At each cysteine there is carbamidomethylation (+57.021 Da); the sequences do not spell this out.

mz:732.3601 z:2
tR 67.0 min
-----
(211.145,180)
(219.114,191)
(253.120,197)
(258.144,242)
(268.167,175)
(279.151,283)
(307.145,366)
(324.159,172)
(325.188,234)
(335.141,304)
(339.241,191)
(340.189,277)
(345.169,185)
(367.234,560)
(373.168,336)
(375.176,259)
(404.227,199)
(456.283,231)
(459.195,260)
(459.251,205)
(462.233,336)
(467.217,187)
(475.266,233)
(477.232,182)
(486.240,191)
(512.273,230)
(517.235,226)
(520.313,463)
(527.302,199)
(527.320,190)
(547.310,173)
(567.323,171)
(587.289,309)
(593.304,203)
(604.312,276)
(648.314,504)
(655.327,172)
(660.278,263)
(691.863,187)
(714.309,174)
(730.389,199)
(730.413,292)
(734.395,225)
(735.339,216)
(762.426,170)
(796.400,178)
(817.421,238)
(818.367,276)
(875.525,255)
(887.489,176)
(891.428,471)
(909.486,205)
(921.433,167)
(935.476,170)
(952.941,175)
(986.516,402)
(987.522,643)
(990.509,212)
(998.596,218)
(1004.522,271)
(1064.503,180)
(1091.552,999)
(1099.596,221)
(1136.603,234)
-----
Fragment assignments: y9 at 1091.552 | y4 at 648.314 | y7 at 891.428 | y8-H2O at 986.516 | y3 at 462.233 | b2 at 373.168 | y8 at 1004.522 | y2-H2O at 258.144 | a2 at 345.169
Top candidate: WWSLGSVWWEK
Confidence: 98%
Alternatives: n/a
Mods: none; Elemental formula: C74H94N16O16; Monoisotopic mass: 1462.7034 Da; Error: +1.6 ppm; Precursor neutral mass: 1462.706 Da

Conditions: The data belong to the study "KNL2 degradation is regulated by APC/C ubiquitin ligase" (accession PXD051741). The sample was taken from Arabidopsis thaliana. Sample conditions: extract: IgG bead affinity purification, in-gel tryptic digest. The peptides result from digestion with trypsin. The experiment used maXis as its mass spectrometer.